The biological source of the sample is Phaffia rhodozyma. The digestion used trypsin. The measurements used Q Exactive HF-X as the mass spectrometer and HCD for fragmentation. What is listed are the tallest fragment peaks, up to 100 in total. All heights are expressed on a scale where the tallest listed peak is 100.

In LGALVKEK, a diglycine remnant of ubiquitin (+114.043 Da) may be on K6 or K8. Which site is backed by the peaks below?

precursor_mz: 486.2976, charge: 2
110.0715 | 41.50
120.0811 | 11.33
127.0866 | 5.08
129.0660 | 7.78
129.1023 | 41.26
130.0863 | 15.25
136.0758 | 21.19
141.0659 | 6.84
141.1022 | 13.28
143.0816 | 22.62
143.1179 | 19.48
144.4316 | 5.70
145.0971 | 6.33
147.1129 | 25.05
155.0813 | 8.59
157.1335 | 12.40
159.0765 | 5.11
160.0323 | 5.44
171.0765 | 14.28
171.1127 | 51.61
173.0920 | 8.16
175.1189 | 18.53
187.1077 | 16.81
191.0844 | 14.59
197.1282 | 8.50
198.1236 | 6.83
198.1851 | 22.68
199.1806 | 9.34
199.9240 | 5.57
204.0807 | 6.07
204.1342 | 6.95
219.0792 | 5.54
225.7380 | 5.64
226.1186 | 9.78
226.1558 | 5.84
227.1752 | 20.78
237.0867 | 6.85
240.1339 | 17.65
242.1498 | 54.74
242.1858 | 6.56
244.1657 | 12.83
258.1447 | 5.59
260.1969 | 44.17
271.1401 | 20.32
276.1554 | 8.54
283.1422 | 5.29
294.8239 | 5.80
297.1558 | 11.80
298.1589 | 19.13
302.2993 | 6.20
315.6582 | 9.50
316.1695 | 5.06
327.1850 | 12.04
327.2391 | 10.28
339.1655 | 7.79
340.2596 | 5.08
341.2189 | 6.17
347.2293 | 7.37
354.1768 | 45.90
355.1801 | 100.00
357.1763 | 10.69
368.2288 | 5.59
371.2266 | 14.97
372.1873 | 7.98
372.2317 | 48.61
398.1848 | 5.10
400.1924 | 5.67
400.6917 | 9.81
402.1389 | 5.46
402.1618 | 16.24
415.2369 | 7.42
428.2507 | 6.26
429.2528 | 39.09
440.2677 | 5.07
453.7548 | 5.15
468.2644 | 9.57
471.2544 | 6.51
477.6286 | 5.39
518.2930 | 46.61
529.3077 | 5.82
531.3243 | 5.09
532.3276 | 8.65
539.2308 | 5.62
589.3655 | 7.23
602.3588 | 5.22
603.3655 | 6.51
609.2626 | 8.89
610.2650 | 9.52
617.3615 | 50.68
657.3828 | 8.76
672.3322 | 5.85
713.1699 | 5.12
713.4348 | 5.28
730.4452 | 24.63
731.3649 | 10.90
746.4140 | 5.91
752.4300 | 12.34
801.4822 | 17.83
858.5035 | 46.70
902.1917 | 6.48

The modification lies on K6, hence LGALVK(gg)EK. A fit to y1 at 147.1129 and y2 at 276.1554 is obtained with K6 and not with K8.

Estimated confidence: firm
Fragment ions: 147.1129 (y1) | 276.1554 (y2) | 518.2930 (y3) | 617.3615 (y4) | 730.4452 (y5) | 801.4822 (y6) | 858.5035 (y7) | 171.1127 (b2) | 242.1498 (b3) | 129.1023 (y1-H2O) | 130.0863 (y1-NH3) | 258.1447 (y2-H2O) | 143.1179 (a2) | 341.2189 (int(GALV)) | 471.2544 (int(VK(gg)E))